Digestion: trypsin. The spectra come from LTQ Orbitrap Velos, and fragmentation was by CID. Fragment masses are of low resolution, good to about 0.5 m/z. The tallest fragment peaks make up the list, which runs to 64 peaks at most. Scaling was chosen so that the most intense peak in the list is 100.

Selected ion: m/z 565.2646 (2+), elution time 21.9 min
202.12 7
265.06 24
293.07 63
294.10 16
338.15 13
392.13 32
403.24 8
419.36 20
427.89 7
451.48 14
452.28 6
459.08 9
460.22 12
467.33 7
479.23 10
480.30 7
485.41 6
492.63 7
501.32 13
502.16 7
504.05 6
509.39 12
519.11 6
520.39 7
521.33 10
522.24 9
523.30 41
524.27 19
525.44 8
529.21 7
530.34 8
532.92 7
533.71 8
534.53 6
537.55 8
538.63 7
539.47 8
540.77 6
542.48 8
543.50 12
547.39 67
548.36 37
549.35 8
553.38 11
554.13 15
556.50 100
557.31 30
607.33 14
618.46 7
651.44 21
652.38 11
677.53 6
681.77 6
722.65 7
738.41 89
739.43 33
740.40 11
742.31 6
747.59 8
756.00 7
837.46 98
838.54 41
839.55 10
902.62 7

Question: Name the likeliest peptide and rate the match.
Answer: YEVSQGQYR (0.98)

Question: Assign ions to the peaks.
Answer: a2 (265.06) | b2 (293.07) | y2 (338.15) | b3 (392.13) | y7^2 (419.36) | b4 (479.23) | y4 (523.30) | y4 M+1 (524.27) | p-H2O^2 (556.50) | b5 (607.33) | y5 (651.44) | y5 M+1 (652.38) | y6 (738.41) | y6 M+1 (739.43) | y7 (837.46) | y7 M+1 (838.54)